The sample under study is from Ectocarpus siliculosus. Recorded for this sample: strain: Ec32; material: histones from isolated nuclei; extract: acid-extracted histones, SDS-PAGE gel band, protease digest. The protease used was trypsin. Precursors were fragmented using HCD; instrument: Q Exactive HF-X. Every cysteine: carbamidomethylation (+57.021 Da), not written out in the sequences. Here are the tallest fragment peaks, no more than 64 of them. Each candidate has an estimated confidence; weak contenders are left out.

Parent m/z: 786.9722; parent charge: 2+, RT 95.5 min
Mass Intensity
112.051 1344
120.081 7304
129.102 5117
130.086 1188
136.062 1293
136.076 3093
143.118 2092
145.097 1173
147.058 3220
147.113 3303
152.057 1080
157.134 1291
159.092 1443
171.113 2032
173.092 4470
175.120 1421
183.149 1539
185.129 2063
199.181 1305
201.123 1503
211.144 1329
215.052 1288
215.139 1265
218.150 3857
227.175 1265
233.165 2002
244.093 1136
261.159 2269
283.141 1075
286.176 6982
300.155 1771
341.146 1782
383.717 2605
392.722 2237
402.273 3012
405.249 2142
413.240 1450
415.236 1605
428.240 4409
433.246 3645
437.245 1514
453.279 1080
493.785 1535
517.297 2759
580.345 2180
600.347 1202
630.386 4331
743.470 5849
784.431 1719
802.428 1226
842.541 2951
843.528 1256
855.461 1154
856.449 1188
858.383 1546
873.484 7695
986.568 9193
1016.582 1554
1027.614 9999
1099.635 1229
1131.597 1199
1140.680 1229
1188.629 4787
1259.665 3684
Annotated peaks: y1 +K at 147.11 | y10 at 1027.61 | b2 +TA at 173.09 | b3 +L at 286.18 | b4 +F at 433.25 | y1-18 at 129.10 | y1-17 at 130.09 | b4-18 at 415.24 | a2 at 145.10 | a4 at 405.25 | internal PNA at 283.14 | internal PNAIAI at 580.35 | imm. F at 120.08
Proposed peptide: TALFIPNAIAIITSK [90%]
Elemental formula: C74H125N17O20; Calculated mass: 1571.9287 Da; Precursor error: +0.7 ppm; Bond coverage: 5 of 14; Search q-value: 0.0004; Taxon: Ectocarpus siliculosus